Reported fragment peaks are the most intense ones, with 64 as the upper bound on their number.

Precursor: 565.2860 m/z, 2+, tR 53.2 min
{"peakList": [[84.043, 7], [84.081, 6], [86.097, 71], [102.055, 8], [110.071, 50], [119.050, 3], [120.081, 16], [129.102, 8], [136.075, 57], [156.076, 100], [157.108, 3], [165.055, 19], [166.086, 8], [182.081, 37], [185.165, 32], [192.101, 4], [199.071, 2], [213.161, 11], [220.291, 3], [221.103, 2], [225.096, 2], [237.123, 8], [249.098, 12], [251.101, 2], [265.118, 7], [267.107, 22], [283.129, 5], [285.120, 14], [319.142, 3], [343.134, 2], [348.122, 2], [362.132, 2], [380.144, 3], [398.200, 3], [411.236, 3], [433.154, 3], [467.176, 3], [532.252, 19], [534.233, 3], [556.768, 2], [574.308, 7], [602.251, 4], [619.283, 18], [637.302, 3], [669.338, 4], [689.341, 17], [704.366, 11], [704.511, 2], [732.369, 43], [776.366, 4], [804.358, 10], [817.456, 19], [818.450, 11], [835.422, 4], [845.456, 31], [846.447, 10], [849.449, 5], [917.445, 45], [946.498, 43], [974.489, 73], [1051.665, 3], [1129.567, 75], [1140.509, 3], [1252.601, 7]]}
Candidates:
  RYPDSILEH: very high
Modified residues: none; Calculated monoisotopic mass: 1128.5564 Da; Mass error: +1.0 ppm; Share of listed intensity explained: 65%; Backbone bonds with an ion: 5 of 8; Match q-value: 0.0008; Protein match: DNA replication licensing factor MCM4 (MCM4, P33991); Taxon: Homo sapiens; Order not fixed by the main ion series: R1-D4
Peak assignments: 156.076 = y1, 1129.567 = prec, 974.489 = b8, 86.097 = L/I immonium, 136.075 = Y immonium, 110.071 = H immonium, 732.369 = b6, 946.498 = a8, 845.456 = b7, 267.107 = y2-H2O, 532.252 = b4, 817.456 = a7, 619.283 = b5, 285.120 = y2, 102.055 = E immonium, 84.043 = E-H2O immonium, 602.251 = b5-NH3, 398.200 = y3, 556.768 = prec-NH3 2+
Probably co-isolated: VIIDDRHVY (2+, m/z 565.30): 182.081 = y1, 213.161 = b2, 574.308 = y4, 689.341 = y5, 804.358 = y6, 917.445 = y7

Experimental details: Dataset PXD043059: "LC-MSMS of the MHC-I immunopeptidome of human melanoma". The origin of the sample is Homo sapiens. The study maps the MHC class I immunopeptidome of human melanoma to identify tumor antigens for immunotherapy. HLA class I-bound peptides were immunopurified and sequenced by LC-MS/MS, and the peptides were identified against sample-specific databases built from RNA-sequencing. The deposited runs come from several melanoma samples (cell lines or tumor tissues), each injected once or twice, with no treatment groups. Sample conditions: extract: MHC class I immunoprecipitated peptides. The analysis was done without digesting the sample with a protease. The instrument was orbitrap.